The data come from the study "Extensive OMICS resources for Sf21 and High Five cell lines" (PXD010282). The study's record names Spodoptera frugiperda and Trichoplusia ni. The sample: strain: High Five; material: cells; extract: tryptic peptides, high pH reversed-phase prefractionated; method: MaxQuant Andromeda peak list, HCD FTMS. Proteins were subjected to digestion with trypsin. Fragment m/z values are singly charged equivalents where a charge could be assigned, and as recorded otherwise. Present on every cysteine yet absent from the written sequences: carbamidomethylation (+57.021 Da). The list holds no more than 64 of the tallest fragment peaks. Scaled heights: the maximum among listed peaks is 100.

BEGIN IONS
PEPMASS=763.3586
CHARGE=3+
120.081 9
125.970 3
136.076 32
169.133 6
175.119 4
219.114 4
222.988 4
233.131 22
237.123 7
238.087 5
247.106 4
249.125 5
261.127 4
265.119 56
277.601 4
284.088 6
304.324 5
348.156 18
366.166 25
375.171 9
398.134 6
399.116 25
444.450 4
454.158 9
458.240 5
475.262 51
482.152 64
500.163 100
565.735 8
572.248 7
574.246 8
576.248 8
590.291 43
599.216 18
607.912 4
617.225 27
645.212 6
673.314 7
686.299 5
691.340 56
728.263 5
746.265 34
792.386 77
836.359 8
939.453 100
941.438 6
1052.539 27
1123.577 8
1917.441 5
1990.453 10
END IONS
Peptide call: M[+15.9949]INSNPYGNGTAIFTTN[+0.9840]GATAR (0.99)
Chemical formula: C96H150N28O35S
Monoisotopic mass: 2287.0539 Da
Precursor mass error: +0.0 ppm
Share of listed intensity explained: 48%
Precursor neutral mass: 2287.054 Da
Order taken from the database: M1-I2, S4-N5, P6-Y7, G8-T11, G18-A21
Matched peaks: 120.081 [Imm-F]; 136.076 [Imm-Y]; 175.119 [y1]; 233.131 [a2]; 249.125 [int FT]; 261.127 [b2]; 375.171 [b3]; 458.240 [y5-NH3]; 475.262 [y5]; 576.248 [b5]; 590.291 [y6]; 691.340 [y7]; 792.386 [y8]; 836.359 [b7]; 939.453 [y9]; 1052.539 [y10]; 1123.577 [y11]